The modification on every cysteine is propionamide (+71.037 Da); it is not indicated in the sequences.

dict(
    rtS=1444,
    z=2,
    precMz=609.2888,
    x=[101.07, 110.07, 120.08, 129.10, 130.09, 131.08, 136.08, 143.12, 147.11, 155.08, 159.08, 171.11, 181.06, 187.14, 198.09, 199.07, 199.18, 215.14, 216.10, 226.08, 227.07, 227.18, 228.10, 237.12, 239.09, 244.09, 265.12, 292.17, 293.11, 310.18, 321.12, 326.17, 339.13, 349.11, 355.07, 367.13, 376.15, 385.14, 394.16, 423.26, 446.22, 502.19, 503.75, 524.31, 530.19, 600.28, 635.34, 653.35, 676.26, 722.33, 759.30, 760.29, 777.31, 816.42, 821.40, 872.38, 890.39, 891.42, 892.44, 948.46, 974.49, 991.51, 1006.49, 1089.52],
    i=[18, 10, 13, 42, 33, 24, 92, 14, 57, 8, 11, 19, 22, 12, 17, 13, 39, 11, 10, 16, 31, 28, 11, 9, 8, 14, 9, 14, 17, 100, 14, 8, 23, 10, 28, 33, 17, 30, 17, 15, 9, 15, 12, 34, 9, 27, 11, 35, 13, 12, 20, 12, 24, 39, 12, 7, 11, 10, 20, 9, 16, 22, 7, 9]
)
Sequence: QDGTYETIYK (99%)
Modified residues: none; Formula: C54H80N12O20; Calculated monoisotopic mass: 1216.5612 Da; Intensity explained: 62%; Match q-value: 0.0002
Marked peaks:
  147.11 y1
  310.18 y2
  423.26 y3
  524.31 y4
  653.35 y5
  816.42 y6
  974.49 y8
  1089.52 y9
  244.09 b2
  129.10 y1-H2O
  130.09 y1-NH3
  292.17 y2-H2O
  635.34 y5-H2O
  226.08 b2-H2O
  227.07 b2-NH3
  385.14 b4-NH3
  676.26 b6-H2O
  777.31 b7-H2O
  890.39 b8-H2O
  101.07 a1
  216.10 a2
  600.28 p-H2O²⁺
  131.08 internal GT-CO
  159.08 internal GT
  187.14 internal TI-CO
  215.14 internal TI
  237.12 internal TY-CO
  265.12 internal TY
  293.11 internal YE
  376.15 internal TYE-H2O
  394.16 internal TYE
  136.08 immonium Y
Probable co-eluting peptide: LIVAVNSDASTK (2+, m/z 609.34): b2 227.18, y7 722.33, y8 821.40, y9 892.44, y10 991.51

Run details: Cleaved with trypsin. Data were collected on Q Exactive.